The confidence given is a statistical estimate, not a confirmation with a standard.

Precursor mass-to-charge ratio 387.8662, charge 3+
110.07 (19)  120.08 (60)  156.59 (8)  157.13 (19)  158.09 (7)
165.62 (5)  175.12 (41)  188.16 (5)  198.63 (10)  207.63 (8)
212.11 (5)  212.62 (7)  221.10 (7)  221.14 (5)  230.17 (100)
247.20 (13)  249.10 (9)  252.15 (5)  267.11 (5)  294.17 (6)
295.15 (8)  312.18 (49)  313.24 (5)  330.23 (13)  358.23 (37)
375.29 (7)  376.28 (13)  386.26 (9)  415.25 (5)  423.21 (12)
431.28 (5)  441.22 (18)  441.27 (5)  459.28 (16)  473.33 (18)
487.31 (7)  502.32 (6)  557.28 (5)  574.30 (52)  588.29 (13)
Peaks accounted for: 175.12 (y(1)), 312.18 (y(2)), 156.59 (y(2)^2), 441.22 (y(3)), 588.29 (y(4)), 358.23 (b(1)), 459.28 (b(2)), 574.30 (b(3)), 158.09 (y(1)-NH3), 294.17 (y(2)-H2O), 295.15 (y(2)-NH3), 423.21 (y(3)-H2O), 212.11 (y(3)-H2O^2), 557.28 (b(3)-NH3), 330.23 (a(1)), 431.28 (a(2)), 249.10 (int EH-H2O), 267.11 (int EH), 110.07 (Imm-H), 120.08 (Imm-F), 230.17 (intact tag)
Hits:
- (+229.16)-QTDFEHR 0.99
Formula: C47[13C]4H77N14[15N]O16
Calculated monoisotopic mass: 1160.5777 Da
Residues whose order the peaks leave open: none

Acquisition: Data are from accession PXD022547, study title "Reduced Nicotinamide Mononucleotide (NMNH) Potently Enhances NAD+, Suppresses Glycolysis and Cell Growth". The sample analysed here came from Homo sapiens. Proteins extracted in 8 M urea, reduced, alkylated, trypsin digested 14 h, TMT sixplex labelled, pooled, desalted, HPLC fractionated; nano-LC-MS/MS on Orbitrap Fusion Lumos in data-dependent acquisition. Recorded for this sample: material: cultured cells. The proteins underwent trypsin digestion. Acquisition: HCD on Orbitrap Fusion Lumos.